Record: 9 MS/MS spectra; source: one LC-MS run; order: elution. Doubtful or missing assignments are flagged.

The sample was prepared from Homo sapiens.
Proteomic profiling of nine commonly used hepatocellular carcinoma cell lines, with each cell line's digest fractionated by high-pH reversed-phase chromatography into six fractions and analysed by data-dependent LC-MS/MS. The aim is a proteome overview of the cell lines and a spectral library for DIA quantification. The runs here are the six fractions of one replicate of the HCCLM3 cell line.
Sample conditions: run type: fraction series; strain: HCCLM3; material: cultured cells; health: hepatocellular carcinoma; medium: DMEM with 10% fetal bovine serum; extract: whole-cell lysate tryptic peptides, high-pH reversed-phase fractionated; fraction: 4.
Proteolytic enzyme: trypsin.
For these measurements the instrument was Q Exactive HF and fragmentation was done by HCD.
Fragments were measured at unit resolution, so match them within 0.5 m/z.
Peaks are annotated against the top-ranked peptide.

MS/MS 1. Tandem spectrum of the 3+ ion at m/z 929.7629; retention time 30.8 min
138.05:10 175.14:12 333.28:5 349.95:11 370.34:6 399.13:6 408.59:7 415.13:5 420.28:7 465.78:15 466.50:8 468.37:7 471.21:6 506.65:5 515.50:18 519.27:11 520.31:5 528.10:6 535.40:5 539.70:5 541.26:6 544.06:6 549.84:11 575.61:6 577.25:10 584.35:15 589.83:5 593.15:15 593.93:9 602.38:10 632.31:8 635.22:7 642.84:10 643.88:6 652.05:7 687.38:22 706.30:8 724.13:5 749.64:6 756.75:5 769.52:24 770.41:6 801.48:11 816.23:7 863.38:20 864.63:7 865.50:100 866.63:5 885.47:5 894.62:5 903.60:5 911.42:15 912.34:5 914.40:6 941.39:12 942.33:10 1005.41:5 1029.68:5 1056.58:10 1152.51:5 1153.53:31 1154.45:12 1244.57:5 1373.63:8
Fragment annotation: 175.14 y1, 333.28 y3, 420.28 y4, 519.27 y5, 632.31 y6, 769.52 y7, 941.39 y9, 471.21 y9^2, 1056.58 y10, 1153.53 y11, 577.25 y11^2, 816.23 b7, 408.59 b7^2, 465.78 b8^2, 515.50 b9^2, 602.38 b11^2, 1373.63 b13, 687.38 b13^2, 549.84 b10-H2O^2, 914.40 b17-H2O^2, 399.13 a4, 865.50 b16^2 or b25-H2O^3, 770.41 y7+i, 1154.45 y11+i
Assignment: TMHGHDHNVSSVAIM(ox)PN(deam)GDHIVSASR via the M+1 peak
Est. probability: 0.90
Other contenders: n/a

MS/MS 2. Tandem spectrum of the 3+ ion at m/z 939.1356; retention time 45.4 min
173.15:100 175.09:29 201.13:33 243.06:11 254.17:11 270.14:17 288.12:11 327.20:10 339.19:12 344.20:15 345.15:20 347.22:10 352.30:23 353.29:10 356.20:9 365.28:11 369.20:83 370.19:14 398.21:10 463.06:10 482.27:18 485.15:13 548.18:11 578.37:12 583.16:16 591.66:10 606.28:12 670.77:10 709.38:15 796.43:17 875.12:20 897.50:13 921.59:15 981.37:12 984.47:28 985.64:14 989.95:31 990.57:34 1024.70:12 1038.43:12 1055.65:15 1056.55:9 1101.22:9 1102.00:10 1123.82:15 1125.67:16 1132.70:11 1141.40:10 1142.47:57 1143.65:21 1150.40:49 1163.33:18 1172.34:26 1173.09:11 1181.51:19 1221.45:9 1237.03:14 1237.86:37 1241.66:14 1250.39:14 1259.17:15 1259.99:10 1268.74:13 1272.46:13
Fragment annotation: 175.09 y1, 369.20 y3, 482.27 y4, 709.38 y6, 796.43 y7, 897.50 y8, 984.47 y9, 1055.65 y10, 1142.47 y11, 1241.66 y12, 989.95 y20^2, 201.13 b2, 288.12 b3, 254.17 y2-H2O, 578.37 y5-NH3, 1024.70 y21-H3PO4^2, 1259.17 y26-H3PO4^2, 270.14 b3-H2O, 1102.00 b23-H2O^2, 173.15 a2, 1172.34 y24-H3PO4^2 or y23^2, 1272.46 b26^2 or b27-H3PO4^2, 370.19 y3+i, 985.64 y9+i, 1056.55 y10+i, 1143.65 y11+i
Assignment: TVSSPPTS(ph)PRPGSAATVSASTSNIIPPR
Est. probability: 0.80
Other contenders: TVSS(ph)PPTSPRPGSAATVSASTSNIIPPR [0.10]
Positional isomers that this scan does not fully resolve.

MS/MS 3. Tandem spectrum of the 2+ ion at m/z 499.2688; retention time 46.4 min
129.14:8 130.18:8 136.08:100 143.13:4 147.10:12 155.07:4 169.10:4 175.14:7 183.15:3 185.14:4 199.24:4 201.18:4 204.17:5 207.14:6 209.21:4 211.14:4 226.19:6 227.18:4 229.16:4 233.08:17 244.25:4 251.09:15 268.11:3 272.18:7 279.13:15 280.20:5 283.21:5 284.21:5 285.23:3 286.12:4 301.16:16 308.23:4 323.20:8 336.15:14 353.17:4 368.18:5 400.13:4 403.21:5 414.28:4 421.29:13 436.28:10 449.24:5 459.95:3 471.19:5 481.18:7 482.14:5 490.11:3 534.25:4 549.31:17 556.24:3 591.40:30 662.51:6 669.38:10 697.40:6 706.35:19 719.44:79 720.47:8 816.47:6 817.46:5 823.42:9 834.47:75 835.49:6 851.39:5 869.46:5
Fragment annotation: no ion series assigned
Assignment: unknown

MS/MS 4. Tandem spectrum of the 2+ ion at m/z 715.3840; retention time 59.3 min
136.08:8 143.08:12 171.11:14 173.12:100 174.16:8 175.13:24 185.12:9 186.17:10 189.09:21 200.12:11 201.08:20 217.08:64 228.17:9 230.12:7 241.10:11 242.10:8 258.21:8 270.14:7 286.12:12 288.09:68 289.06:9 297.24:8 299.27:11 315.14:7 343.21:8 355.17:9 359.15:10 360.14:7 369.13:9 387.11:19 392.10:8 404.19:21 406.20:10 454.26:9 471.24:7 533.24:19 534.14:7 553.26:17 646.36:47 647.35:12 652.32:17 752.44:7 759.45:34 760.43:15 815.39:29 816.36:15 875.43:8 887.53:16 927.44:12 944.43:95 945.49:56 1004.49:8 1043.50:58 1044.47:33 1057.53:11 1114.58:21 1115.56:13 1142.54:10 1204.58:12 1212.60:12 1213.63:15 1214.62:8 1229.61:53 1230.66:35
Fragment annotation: 175.13 y1, 404.19 y3, 533.24 y4, 646.36 y5, 759.45 y6, 887.53 y7, 944.43 y8, 1057.53 y9, 1114.58 y10, 1229.61 y11, 201.08 b2, 286.12 y2-NH3, 387.11 y3-NH3, 927.44 y8-NH3, 1212.60 y11-NH3, 355.17 b4-H2O, 173.12 a2, 288.09 a3, 534.14 y4+i, 647.35 y5+i, 760.43 y6+i, 945.49 y8+i, 1115.56 y10+i, 1230.66 y11+i
Assignment: SIN(deam)GLGQILETQR
Est. probability: 0.98
Other contenders: n/a

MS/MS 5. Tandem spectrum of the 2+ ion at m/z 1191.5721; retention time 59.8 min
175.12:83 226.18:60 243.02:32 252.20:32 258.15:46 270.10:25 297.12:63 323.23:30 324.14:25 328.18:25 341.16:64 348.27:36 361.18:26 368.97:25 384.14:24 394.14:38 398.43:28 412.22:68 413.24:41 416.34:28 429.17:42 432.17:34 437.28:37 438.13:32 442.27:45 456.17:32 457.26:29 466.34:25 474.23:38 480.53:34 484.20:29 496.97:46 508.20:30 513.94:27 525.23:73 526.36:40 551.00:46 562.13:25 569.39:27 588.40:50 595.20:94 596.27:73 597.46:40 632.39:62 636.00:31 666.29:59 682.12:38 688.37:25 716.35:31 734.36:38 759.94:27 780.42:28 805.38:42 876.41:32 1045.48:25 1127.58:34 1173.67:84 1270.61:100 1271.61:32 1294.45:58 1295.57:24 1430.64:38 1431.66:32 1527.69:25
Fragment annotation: 348.27 y4, 734.36 y7, 805.38 y8, 876.41 y9, 1173.67 y12, 1270.61 y13, 636.00 y13^2, 1430.64 y14, 1527.69 y15, 341.16 a4, 1271.61 y13+i, 1431.66 y14+i
Assignment: SLAPQAGTEPC(cam)PPEAAAC(cam)LLGGSK
Est. probability: 0.90
Other contenders: n/a

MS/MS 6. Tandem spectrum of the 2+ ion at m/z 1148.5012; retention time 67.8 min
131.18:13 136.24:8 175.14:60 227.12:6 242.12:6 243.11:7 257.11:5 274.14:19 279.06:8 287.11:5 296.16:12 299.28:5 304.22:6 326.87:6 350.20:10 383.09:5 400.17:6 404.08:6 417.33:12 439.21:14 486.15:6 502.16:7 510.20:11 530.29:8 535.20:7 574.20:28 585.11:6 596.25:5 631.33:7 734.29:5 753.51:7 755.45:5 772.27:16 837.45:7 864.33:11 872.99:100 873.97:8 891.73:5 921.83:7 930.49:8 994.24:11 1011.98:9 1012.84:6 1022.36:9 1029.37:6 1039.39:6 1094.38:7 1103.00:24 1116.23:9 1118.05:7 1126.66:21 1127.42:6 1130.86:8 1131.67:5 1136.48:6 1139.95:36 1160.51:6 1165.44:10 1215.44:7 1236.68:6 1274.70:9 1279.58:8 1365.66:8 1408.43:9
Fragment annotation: 175.14 y1, 304.22 y2, 417.33 y3, 530.29 y4, 772.27 y6, 1160.51 y10, 1274.70 y11, 930.49 y16^2, 1011.98 y17^2, 274.14 b2, 574.20 b4, 1022.36 b8, 1136.48 b9, 287.11 y2-NH3, 400.17 y3-NH3, 755.45 y6-NH3, 257.11 b2-NH3, 1139.95 precursor-H2O^2, 136.24 immonium Y
Assignment: LC(cam)YDAFTENMAGENQLLER with a sodium ion in place of a proton (+21.982 Da) (unlocalised)
Est. probability: 0.90
Other contenders: n/a

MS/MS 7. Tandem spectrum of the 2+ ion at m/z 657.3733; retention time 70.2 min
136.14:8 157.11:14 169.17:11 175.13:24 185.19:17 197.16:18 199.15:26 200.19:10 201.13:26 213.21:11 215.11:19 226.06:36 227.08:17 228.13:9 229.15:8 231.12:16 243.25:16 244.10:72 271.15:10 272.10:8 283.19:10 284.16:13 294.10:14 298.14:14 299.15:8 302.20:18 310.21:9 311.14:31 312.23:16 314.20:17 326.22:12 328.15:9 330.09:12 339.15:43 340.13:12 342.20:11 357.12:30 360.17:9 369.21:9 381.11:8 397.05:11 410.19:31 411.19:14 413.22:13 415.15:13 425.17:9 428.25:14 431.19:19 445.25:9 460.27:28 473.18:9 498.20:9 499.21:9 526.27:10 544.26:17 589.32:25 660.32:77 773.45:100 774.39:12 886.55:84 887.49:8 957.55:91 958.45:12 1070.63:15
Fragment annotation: 175.13 y1, 460.27 y4, 589.32 y5, 660.32 y6, 773.45 y7, 886.55 y8, 957.55 y9, 1070.63 y10, 244.10 b2, 357.12 b3, 428.25 b4, 157.11 y1-H2O, 271.15 y2-NH3, 342.20 y3-NH3, 226.06 b2-H2O, 339.15 b3-H2O, 410.19 b4-H2O, 774.39 y7+i, 887.49 y8+i, 958.45 y9+i
Assignment: ENIALLAETALR
Est. probability: 0.99
Other contenders: n/a

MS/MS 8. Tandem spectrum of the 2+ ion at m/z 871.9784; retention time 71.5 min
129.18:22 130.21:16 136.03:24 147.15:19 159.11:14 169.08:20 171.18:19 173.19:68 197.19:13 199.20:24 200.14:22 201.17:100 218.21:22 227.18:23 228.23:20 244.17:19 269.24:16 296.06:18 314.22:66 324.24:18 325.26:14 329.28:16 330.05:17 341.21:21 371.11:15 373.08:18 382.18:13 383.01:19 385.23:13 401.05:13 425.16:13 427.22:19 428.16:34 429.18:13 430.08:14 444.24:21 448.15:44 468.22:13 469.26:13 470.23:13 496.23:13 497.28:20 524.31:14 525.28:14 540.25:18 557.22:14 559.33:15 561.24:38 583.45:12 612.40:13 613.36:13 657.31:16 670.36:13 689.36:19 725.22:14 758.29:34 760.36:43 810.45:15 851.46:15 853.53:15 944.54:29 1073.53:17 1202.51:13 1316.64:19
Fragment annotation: 147.15 y1, 218.21 y2, 448.15 y4, 561.24 y5, 689.36 y6, 760.36 y7, 944.54 y9, 1073.53 y10, 1202.51 y11, 1316.64 y12, 201.17 b2, 314.22 b3, 427.22 b4, 670.36 b6, 129.18 y1-H2O, 524.31 b5-NH3, 173.19 a2
Assignment: SLLLNEEALAQITEAK
Est. probability: 0.99
Other contenders: n/a

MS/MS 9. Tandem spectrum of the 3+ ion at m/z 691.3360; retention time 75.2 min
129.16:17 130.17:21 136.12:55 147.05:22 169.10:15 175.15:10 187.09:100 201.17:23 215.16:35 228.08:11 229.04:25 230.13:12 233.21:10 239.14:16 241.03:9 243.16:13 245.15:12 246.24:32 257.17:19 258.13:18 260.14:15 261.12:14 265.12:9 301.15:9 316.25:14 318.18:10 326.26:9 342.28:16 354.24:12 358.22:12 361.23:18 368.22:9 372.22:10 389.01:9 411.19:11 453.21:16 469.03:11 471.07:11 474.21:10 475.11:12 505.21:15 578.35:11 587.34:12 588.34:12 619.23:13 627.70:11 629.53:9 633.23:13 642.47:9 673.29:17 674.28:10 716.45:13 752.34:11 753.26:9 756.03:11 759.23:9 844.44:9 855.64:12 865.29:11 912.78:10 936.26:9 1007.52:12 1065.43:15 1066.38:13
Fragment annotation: no ion series assigned
Assignment: no confident match